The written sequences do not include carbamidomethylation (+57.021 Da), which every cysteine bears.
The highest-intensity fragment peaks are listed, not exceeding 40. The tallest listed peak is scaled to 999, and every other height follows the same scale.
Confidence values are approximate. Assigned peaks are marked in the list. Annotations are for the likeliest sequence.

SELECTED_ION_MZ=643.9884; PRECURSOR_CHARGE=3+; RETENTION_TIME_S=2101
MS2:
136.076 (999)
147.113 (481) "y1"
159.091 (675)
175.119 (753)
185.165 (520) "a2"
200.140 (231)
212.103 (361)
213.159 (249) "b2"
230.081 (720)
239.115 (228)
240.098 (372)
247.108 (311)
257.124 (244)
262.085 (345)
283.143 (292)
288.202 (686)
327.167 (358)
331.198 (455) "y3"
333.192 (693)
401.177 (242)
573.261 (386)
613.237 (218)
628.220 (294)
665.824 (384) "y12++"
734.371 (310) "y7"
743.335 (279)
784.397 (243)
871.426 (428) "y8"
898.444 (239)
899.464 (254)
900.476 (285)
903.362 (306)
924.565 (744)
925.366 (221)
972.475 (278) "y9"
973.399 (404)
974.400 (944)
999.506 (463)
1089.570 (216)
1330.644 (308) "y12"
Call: VLQQMPNFTHTNTSPSK (probable)
Molecular formula: C83H132N24O27S
Calculated mass: 1928.9414 Da
Mass error: +1.0 ppm
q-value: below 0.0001
Precursor neutral mass: 1928.943 Da

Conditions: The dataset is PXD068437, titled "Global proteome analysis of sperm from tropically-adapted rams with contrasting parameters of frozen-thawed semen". The biological material was derived from Ovis aries. Conditions of this sample: strain: hair sheep. The peptides come from proteins digested with trypsin. The mass spectrometer used for acquisition was Q Exactive Plus.